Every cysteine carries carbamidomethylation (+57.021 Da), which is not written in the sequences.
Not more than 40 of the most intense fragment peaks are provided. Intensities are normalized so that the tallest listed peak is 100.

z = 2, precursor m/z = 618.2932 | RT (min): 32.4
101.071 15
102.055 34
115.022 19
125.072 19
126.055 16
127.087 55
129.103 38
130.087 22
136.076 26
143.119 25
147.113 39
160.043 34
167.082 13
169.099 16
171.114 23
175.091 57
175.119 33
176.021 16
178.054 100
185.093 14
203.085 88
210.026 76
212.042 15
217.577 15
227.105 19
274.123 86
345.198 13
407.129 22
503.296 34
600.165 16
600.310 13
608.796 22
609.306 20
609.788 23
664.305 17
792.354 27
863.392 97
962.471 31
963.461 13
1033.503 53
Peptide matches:
1. AMAVAQEQEMK 99%
Theoretical neutral mass: 1234.5686 Da
Precursor mass error: +2.6 ppm
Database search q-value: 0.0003
Source protein: Flotillin-like protein FloA (floA, A0ABT6TIG2)
Location: 260-270
Neutral mass: 1234.572 Da
Order not fixed by the main ion series: A1-M2, E7-M10
Peak identities:
147.113,y1
664.305,y5
792.354,y6
863.392,y7
962.471,y8
1033.503,y9
203.085,b2
274.123,b3
129.103,y1-H2O
130.087,y1-NH3
175.091,a2
609.788,precursor-NH3++
143.119,int(AV-CO)
171.114,int(AV)
101.071,immonium Q
102.055,immonium E

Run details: The analysed material came from Cohnella sp. Experimental condition: strain: 56 VKM B-36720; genome: JAZDQE000000000; material: culture supernatant (secretome); extract: in-gel tryptic digest. Protease used: trypsin. These are HCD spectra acquired on Q Exactive HF.